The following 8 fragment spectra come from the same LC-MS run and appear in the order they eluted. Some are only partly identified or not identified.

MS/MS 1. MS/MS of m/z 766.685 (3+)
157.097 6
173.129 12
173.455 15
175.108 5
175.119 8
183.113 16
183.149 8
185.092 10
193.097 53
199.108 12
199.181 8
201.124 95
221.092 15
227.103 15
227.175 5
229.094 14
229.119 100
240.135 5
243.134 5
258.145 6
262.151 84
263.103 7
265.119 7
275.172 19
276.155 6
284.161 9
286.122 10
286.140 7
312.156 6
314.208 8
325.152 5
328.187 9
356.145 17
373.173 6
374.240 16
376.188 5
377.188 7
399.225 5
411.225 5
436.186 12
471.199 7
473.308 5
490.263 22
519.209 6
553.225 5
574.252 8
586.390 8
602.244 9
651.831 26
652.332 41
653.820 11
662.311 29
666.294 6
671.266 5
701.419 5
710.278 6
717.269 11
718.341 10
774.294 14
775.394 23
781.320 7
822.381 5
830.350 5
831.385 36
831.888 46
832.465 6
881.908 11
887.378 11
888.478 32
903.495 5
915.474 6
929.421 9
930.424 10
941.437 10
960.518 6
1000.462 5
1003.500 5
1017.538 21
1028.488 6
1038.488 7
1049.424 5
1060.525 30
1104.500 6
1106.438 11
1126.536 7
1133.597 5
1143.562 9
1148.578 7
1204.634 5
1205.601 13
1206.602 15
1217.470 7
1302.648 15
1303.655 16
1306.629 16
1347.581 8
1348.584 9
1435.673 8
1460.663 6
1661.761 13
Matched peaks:
276.155 y2
436.186 y3
666.294 y5
781.320 y6
1049.424 y8
1106.438 y9
1347.581 y11
1460.663 y12
221.092 b2
258.145 y2-H2O
1217.470 y10-NH3
193.097 a2
1348.584 y11 isotope
Call: GYENSDGIILQGHMDMVC[+57.0215]EK via the M+2 peak - 80% / GYEN[+0.9840]SDGIILQGHMDMVC[+57.0215]EK via the M+1 peak - 5%
Either deamidation, or the instrument picked a heavier isotope.

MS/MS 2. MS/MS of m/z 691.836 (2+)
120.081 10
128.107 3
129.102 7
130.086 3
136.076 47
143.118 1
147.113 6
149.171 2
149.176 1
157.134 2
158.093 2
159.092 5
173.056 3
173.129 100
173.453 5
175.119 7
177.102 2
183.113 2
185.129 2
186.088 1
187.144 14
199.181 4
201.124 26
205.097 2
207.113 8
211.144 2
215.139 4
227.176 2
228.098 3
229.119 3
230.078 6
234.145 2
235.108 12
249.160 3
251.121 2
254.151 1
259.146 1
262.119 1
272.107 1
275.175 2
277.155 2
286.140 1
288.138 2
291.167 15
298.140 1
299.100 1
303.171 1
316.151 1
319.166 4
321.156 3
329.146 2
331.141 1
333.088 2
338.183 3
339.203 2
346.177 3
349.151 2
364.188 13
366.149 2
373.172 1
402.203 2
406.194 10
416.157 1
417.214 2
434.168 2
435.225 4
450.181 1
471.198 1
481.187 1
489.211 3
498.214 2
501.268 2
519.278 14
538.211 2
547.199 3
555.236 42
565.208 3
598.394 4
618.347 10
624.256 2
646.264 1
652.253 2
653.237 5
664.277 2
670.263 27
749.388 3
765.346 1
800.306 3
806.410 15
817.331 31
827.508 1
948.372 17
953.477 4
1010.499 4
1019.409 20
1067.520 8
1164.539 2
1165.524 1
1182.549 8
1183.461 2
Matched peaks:
147.113 y1
234.145 y2
291.167 y3
406.194 y4
519.278 y5
618.347 y6
749.388 y7
806.410 y8
953.477 y9
1010.499 y10
1067.520 y11
1182.549 y12
201.124 b2
316.151 b3
373.172 b4
129.102 y1-H2O
130.086 y1-NH3
501.268 y5-H2O
1164.539 y12-H2O
1165.524 y12-NH3
183.113 b2-H2O
298.140 b3-H2O
173.129 a2
230.078 N[+0.9840]GG internal
262.119 GGF internal
286.140 IN[+0.9840]G internal
288.138 GMV internal
120.081 imm. F
Call: SIN[+0.9840]GGFGMVLDGSK - 99%

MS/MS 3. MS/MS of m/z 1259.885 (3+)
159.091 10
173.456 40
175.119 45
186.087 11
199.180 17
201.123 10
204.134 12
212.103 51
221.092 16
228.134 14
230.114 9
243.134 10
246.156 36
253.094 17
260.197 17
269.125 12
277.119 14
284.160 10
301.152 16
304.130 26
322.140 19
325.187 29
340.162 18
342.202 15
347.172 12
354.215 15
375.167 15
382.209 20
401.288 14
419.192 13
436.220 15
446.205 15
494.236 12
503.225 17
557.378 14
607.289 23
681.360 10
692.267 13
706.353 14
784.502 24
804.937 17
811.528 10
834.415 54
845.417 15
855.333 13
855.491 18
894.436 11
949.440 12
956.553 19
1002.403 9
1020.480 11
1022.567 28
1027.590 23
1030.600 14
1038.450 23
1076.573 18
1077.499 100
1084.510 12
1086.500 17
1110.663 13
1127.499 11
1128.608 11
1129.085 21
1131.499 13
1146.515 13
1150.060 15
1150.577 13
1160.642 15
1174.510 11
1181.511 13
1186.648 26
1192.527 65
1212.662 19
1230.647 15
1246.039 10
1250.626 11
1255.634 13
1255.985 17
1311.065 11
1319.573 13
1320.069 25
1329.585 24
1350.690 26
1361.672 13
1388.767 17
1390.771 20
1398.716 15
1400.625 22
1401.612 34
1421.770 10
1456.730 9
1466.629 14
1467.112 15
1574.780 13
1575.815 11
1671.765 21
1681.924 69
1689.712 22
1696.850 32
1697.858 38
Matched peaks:
175.119 y1
246.156 y2
607.289 y5
706.353 y6
834.415 y7
949.440 y8
1020.480 y9
1077.499 y10
1192.527 y11
1329.585 y12
1400.625 y13
1689.712 y16
1038.450 y20++
1181.511 y23++
1246.039 y24++
1319.573 y25++
1466.629 y27++
221.092 b2
322.140 b3
845.417 b9
1174.510 y11-H2O
1311.065 y25-NH3++
304.130 b3-H2O
375.167 b4-H2O
446.205 b5-H2O
503.225 b6-H2O
212.103 GTA-H2O internal
230.114 GTA internal
269.125 GPN internal
301.152 GTAA internal
325.187 PNI internal
340.162 AGPN internal
382.209 GPNI internal
1320.069 y25++ isotope
Call: YGTAAGPNIMYFETGQGSELSSDAHN[+0.9840]GADQVTMEAR via the M+1 peak - 90%

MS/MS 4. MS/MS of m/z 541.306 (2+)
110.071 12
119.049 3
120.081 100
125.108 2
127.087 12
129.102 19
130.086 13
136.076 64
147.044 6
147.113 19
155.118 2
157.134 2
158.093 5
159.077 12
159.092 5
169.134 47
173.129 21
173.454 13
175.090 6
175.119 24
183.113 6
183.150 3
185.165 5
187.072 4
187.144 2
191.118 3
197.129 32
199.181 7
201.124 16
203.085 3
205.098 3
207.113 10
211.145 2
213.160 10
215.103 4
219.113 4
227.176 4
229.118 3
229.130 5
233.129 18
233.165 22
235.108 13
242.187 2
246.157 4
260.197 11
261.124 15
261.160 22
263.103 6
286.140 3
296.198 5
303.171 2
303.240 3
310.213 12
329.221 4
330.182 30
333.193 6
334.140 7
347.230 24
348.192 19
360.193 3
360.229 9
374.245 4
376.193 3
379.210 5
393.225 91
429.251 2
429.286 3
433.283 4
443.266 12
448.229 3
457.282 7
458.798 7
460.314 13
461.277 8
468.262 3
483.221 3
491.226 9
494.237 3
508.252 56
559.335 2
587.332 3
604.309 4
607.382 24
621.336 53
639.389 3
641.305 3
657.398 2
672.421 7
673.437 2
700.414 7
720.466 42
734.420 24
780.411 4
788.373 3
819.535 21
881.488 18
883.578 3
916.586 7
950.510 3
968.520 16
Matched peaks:
175.119 y1
246.157 y2
393.225 y3
508.252 y4
621.336 y5
734.420 y6
881.488 y7
968.520 y8
201.124 b2
348.192 b3
461.277 b4
158.093 y1-NH3
229.130 y2-NH3
491.226 y4-NH3
604.309 y5-NH3
950.510 y8-H2O
183.113 b2-H2O
330.182 b3-H2O
443.266 b4-H2O
173.129 a2
433.283 a4
191.118 FA-CO internal
199.181 LL-CO internal
207.113 SF-CO internal
219.113 FA internal
227.176 LL internal
229.118 LN[+0.9840] internal
233.165 FL-CO internal
235.108 SF internal
261.160 FL internal
263.103 N[+0.9840]F internal
334.140 N[+0.9840]FA internal
374.245 FLL internal
120.081 imm. F
Call: LSFLLN[+0.9840]FAR - 99%

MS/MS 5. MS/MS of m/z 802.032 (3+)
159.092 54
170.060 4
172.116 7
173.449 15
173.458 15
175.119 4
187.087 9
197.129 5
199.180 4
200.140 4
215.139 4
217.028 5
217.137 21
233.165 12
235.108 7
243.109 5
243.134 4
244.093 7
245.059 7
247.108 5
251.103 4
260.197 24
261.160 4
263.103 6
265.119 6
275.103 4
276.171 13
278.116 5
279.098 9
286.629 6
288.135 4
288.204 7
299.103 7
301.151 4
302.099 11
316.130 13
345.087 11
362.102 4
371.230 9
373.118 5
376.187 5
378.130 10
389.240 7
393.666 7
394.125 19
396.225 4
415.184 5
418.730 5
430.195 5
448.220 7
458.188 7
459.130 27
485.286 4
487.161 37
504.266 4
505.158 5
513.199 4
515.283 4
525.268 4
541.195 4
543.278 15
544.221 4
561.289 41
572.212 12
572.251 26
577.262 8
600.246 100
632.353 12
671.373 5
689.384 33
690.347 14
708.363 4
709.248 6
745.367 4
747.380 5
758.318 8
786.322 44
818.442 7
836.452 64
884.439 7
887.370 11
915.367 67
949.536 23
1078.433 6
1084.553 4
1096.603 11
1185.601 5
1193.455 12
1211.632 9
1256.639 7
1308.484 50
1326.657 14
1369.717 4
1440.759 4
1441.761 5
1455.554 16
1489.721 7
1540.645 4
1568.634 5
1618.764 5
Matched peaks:
260.197 y2
389.240 y3
504.266 y4
561.289 y5
689.384 y6
836.452 y7
418.730 y7++
949.536 y8
1096.603 y9
1211.632 y10
1326.657 y11
1489.721 y12
745.367 y12++
1618.764 y13
245.059 b2
373.118 b3
487.161 b4
600.246 b5
786.322 b6
915.367 b7
1078.433 b8
1193.455 b9
1308.484 b10
1455.554 b11
1568.634 b12
371.230 y3-H2O
543.278 y5-H2O
671.373 y6-H2O
818.442 y7-H2O
572.251 a5
887.370 a7
1540.645 a12
215.139 EL-CO internal
233.165 FI-CO internal
235.108 DF-CO internal
243.109 QN internal
243.134 EL internal
251.103 YD-CO internal
261.160 FI internal
263.103 DF internal
276.171 FK internal
279.098 YD internal
288.135 WE-CO internal
301.151 KGD internal
302.099 GDE internal
316.130 WE internal
376.187 DFI internal
378.130 DDF internal
394.125 YDD internal
415.184 GDEL internal
430.195 KGDE internal
448.220 FKGD internal
541.195 YDDF internal
159.092 imm. W
Call: M[+15.9949]D[-18.0106]QNIWEYDDFIFKGDELK - 90%

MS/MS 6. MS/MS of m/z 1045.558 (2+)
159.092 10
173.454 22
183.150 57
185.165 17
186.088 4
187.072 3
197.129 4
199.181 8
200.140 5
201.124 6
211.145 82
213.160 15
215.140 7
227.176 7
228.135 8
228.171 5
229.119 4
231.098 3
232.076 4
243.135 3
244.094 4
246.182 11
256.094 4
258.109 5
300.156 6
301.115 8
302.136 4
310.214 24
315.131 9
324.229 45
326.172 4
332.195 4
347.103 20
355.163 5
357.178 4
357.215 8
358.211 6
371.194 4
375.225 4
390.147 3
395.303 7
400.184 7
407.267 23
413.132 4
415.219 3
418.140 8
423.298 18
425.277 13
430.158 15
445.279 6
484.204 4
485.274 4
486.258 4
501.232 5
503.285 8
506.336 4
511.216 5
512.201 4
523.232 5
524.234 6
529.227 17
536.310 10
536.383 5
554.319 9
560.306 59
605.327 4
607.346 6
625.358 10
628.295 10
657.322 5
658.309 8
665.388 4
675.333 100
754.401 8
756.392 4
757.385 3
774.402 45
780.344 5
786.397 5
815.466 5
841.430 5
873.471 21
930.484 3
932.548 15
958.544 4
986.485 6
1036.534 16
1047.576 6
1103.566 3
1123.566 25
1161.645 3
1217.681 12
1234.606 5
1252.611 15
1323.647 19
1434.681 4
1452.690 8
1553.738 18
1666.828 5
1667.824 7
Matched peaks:
246.182 y2
375.225 y3
503.285 y4
560.306 y5
1252.611 y11
1323.647 y12
1452.690 y13
1553.738 y14
1666.828 y15
213.160 b2
310.214 b3
423.298 b4
536.383 b5
228.171 y2-H2O
357.215 y3-H2O
485.274 y4-H2O
486.258 y4-NH3
657.322 y6-NH3
756.392 y7-NH3
1234.606 y11-H2O
1434.681 y13-H2O
930.484 y17-NH3++
185.165 a2
395.303 a4
302.136 TEA internal
315.131 GQE internal
324.229 LPL internal
357.178 QEV internal
415.219 LTEA internal
425.277 PLLT internal
554.319 PLLTE internal
625.358 PLLTEA internal
1667.824 y15 isotope
Call: VLPLLTEAQSYTVNGQEVK via the M+1 peak - 90%

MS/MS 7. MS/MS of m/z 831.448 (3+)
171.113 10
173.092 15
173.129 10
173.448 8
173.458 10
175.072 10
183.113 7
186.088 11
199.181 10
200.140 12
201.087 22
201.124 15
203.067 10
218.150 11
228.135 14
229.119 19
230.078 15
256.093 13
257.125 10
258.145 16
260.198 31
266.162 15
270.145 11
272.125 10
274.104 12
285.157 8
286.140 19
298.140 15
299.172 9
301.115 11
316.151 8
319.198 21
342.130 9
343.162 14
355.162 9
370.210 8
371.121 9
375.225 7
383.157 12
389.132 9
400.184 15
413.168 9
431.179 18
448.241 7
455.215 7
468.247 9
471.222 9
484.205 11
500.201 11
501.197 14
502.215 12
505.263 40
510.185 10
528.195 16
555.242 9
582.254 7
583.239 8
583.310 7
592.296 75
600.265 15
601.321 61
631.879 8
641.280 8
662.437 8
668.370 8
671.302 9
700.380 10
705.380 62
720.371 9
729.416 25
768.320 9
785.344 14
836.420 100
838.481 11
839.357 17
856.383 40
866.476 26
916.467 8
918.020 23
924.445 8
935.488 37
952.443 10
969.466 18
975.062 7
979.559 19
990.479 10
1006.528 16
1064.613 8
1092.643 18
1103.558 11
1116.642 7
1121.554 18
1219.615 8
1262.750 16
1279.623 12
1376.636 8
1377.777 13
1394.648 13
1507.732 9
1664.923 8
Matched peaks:
260.198 y2
375.225 y3
601.321 y5
729.416 y6
866.476 y7
979.559 y8
1092.643 y9
1262.750 y11
631.879 y11++
1377.777 y12
1664.923 y15
918.020 y17++
203.067 b2
316.151 b3
431.179 b4
583.310 y5-H2O
298.140 b3-H2O
413.168 b4-H2O
528.195 b5-NH3
641.280 b6-NH3
175.072 a2
258.145 GIS internal
285.157 NLG internal
286.140 LDG internal
342.130 PED internal
343.162 LDN internal
400.184 DNLG internal
455.215 PEDL internal
Call: N[+0.9840]SLDNLGISSLDGLLLHKPEDLK - 95%

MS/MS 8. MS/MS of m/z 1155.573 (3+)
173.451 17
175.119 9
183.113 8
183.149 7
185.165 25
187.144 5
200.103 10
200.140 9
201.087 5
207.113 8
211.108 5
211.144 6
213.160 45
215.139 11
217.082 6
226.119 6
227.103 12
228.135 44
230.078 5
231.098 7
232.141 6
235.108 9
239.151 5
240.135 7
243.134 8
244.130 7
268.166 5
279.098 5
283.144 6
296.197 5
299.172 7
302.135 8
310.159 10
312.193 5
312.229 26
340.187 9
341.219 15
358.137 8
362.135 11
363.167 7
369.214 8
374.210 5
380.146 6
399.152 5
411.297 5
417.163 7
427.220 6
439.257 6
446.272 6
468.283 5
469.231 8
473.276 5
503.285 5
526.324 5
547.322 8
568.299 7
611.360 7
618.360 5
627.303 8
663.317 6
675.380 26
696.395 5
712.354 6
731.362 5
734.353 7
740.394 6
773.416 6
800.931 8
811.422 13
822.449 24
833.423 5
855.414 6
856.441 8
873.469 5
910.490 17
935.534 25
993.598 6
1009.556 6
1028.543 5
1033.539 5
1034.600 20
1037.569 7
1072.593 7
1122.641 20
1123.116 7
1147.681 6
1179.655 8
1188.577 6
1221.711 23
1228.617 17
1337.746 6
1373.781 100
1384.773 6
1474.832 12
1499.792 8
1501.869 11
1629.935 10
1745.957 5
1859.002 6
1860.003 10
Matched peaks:
503.285 y5
663.317 y6
734.353 y7
833.423 y8
1033.539 y10
228.135 b2
341.219 b3
244.130 y2-H2O
211.108 b2-NH3
200.140 a2
Call: INLEPLTDAEIDITDELN[+0.9840]GHNLSIVAC[+57.0215]GLADK - 50% / INLEPLTDAEIDITDELNGHN[+0.9840]LSIVAC[+57.0215]GLADK - 5% / none of these - 45%

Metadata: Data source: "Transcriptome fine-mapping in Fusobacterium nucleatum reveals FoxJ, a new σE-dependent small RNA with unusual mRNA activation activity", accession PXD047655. Taxonomy: Fusobacterium nucleatum subsp. nucleatum ATCC 23726. Sample details: strain: ATCC 23726; material: cells; genome: NZ_CP028109.1. The proteins underwent trypsin digestion. Peptides were fragmented with HCD and the spectra were recorded on Orbitrap Fusion.